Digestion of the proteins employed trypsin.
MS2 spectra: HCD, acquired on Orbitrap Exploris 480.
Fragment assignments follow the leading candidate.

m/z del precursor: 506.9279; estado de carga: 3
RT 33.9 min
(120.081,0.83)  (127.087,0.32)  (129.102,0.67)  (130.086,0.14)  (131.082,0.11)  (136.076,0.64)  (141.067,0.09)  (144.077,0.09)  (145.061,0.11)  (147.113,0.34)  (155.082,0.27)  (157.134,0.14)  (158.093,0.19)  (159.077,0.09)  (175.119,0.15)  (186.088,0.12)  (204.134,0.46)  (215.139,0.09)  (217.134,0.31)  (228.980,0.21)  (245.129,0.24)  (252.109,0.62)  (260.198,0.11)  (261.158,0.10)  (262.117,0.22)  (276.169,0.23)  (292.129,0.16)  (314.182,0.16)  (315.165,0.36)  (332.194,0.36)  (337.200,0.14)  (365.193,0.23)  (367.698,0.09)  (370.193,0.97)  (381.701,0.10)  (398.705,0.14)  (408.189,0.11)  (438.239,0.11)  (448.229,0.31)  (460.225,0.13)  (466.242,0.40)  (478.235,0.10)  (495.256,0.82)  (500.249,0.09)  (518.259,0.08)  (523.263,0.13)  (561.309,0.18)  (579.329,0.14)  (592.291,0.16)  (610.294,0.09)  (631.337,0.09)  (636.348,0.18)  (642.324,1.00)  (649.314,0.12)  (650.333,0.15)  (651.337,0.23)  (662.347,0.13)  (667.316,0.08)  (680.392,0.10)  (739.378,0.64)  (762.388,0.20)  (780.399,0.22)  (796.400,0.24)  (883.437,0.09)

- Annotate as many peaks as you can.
  147.113 is y1, 204.134 is y2, 332.194 is y3, 495.256 is y4, 642.324 is y5, 739.378 is y6, 370.193 is y6^2, 796.400 is y7, 398.705 is y7^2, 883.437 is y8, 252.109 is b3, 365.193 is b4, 466.242 is b5, 579.329 is b6, 636.348 is b7, 780.399 is b9, 129.102 is y1-H2O, 130.086 is y1-NH3, 314.182 is y3-H2O, 315.165 is y3-NH3, 478.235 is y4-NH3, 518.259 is y10-H2O^2, 448.229 is b5-H2O, 561.309 is b6-H2O, 762.388 is b9-H2O, 381.701 is b9-H2O^2, 649.314 is b13-H2O^2, 337.200 is a4, 127.087 is int GP-CO, 145.061 is int GS, 155.082 is int GP, 158.093 is int QG-CO, 186.088 is int QG, 215.139 is int IT, 217.134 is int PF-CO, 245.129 is int PF, 292.129 is int YQ, 408.189 is int PFY, 120.081 is immonium F, 136.076 is immonium Y

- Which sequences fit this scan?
  GGHITIGSGPFYQGK - 99%

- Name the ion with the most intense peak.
  m/z 642.324 is identified as y5, representing the last 5 residues (FYQGK), charge 1+.

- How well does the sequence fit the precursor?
  Theoretical m/z = 506.9282, thus error = -0.5 ppm.

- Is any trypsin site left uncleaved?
  Zero.